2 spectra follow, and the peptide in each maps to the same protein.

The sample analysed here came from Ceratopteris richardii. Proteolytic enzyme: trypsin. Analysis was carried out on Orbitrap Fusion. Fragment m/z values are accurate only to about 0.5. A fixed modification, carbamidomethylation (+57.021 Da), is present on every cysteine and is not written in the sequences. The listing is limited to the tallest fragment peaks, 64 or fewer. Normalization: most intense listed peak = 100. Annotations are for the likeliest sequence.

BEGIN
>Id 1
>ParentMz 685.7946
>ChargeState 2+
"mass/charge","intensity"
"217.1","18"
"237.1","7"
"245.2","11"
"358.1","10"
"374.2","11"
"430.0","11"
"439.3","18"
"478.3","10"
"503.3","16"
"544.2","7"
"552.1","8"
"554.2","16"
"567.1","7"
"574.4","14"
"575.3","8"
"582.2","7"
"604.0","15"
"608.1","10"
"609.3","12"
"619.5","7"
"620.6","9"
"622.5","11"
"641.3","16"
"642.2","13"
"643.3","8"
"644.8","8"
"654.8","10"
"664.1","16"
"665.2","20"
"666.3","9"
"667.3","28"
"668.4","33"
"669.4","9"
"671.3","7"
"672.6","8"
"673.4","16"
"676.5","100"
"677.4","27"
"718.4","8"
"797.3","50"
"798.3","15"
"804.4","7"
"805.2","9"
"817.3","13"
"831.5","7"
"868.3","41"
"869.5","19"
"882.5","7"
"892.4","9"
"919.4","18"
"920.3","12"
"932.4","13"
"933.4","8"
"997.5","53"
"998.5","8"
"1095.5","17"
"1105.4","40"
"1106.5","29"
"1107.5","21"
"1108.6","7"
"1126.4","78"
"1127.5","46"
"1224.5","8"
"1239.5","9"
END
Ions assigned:
a2+: 217.1
b2+: 245.2
b3+: 374.2
y3+: 439.3
b4+: 503.3
y4+: 554.2
b5+: 574.4
b6-H2O+: 671.3
p-H2O++: 676.5
y6+: 797.3
y6+ isotope: 798.3
b7+: 817.3
y7+: 868.3
y7+ isotope: 869.5
b8+: 932.4
b8+ isotope: 933.4
y8+: 997.5
y8+ isotope: 998.5
b9+: 1095.5
y9+: 1126.4
y9+ isotope: 1127.5
b10+: 1224.5
y10+: 1239.5
Suggested sequence: MLEEADQDYEK (secure)

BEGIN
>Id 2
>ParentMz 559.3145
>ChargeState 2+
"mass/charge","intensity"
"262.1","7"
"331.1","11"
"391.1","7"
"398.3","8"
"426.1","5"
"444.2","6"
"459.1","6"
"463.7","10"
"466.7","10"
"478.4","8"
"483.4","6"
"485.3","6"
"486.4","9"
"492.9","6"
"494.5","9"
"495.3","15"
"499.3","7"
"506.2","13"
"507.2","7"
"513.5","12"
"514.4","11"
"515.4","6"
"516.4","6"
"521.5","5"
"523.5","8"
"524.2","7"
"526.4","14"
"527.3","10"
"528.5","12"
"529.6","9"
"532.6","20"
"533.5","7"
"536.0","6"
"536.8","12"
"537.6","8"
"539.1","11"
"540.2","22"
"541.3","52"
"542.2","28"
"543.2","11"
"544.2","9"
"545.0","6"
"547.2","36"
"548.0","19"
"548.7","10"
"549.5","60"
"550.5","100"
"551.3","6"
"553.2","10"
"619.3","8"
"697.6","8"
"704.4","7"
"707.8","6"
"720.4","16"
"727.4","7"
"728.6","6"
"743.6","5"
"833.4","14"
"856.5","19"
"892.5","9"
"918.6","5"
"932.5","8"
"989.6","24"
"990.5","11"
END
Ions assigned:
y2+: 262.1
y3+: 391.1
b4+: 398.3
y8++: 466.7
y9++: 495.3
b5+: 499.3
y4+: 506.2
p-H2O++: 550.5
y5+: 619.3
y6+: 720.4
b7+: 727.4
y7+: 833.4
b8+: 856.5
y8+: 932.5
y9+: 989.6
y9+ isotope: 990.5
Suggested sequence: KGVITLDESR (secure)

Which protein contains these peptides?
RuBisCO large subunit-binding protein subunit beta, chloroplastic (KP509_32G022500, A0A8T2QS04).

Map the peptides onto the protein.
KGVITLDESR (255-264), MLEEADQDYEK (435-445).

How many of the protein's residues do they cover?
3% coverage, from 21 of 630 residues.